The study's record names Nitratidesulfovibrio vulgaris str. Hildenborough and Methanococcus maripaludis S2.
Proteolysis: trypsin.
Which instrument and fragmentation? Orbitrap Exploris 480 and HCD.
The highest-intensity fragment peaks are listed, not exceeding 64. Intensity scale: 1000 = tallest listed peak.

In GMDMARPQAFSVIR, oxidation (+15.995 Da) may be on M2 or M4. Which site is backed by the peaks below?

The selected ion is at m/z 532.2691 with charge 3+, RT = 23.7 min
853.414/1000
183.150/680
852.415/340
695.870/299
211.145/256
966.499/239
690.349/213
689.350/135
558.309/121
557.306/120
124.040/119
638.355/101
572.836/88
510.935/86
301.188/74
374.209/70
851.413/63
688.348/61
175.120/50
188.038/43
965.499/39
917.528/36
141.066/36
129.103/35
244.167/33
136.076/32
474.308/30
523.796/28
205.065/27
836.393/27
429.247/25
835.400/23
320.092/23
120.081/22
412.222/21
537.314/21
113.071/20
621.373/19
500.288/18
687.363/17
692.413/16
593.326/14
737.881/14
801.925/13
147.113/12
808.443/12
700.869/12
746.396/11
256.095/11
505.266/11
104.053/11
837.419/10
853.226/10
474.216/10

Assigned site M2: GM(ox)DMARPQAFSVIR. A modification at M2 accounts for b2 at 205.065, y11++ at 638.355 and y12++ at 695.870, whereas one at M4 does not.

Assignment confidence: 99%
Assigned peaks: M immonium 104.053 | F immonium 120.081 | b2-CH4SO 141.066 | y1 175.120 | b2 205.065 | b3-CH4SO 256.095 | b3 320.092 | y4 474.308 | prec-CH4SO+++ 510.935 | y9++ 537.314 | y10++ 572.836 | y5 621.373 | y11++ 638.355 | y6 692.413 | y12++ 695.870 | y8 917.528